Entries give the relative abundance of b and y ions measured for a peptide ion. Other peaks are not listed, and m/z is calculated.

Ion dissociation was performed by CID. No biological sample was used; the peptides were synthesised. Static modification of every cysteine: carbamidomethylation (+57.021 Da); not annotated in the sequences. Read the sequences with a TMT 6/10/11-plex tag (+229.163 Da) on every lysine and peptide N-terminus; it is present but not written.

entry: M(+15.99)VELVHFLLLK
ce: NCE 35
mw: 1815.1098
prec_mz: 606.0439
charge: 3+
msms:
  376.276: 51.0  # y1
  377.206: 8.0  # b1
  431.802: 2.0  # y5++
  477.768: 100.0  # b6++
  489.360: 56.0  # y2
  500.331: 14.0  # y6++
  551.302: 56.0  # b7++
  607.844: 18.0  # b8++
  664.386: 80.0  # b9++
  715.528: 39.0  # y4
  718.401: 7.0  # b4
  720.928: 22.0  # b10++
  817.469: 35.0  # b5
  862.596: 23.0  # y5
  954.528: 3.0  # b6
  999.655: 1.0  # y6

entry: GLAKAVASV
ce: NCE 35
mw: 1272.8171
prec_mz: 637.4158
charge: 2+
msms:
  287.192: 3.0  # b1
  400.276: 8.0  # b2
  402.263: 2.0  # y6++
  414.789: 14.0  # b4++
  450.308: 44.0  # b5++
  471.313: 5.0  # b3
  494.324: 1.0  # y8++
  499.842: 100.0  # b6++
  535.360: 98.0  # b7++
  578.876: 61.0  # b8++
  803.519: 5.0  # y6
  828.571: 2.0  # b4
  874.556: 8.0  # y7
  899.608: 2.0  # b5
  987.640: 3.0  # y8
  998.676: 2.0  # b6

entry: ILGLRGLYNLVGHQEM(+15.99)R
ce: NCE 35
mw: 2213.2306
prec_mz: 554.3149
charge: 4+
msms:
  258.450: 13.3  # y6+++
  322.154: 13.3  # y2
  358.661: 20.0  # y5++
  387.172: 33.3  # y6++
  391.776: 6.7  # b5++
  436.706: 13.3  # y7++
  451.197: 13.3  # y3
  456.338: 6.7  # b2
  476.829: 13.3  # b7++
  513.360: 6.7  # b3
  530.272: 6.7  # y13+++
  546.001: 46.7  # b13+++
  558.361: 6.7  # b8++
  579.255: 33.3  # y4
  588.688: 46.7  # b14+++
  615.382: 100.0  # b9++
  626.444: 13.3  # b4
  631.801: 86.7  # y10++
  671.924: 93.3  # b10++
  680.714: 13.3  # b16+++
  688.343: 33.3  # y11++
  716.314: 13.3  # y5
  716.854: 13.3  # y12++
  721.458: 73.3  # b11++
  749.969: 53.3  # b12++
  773.336: 53.3  # y6
  818.498: 6.7  # b13++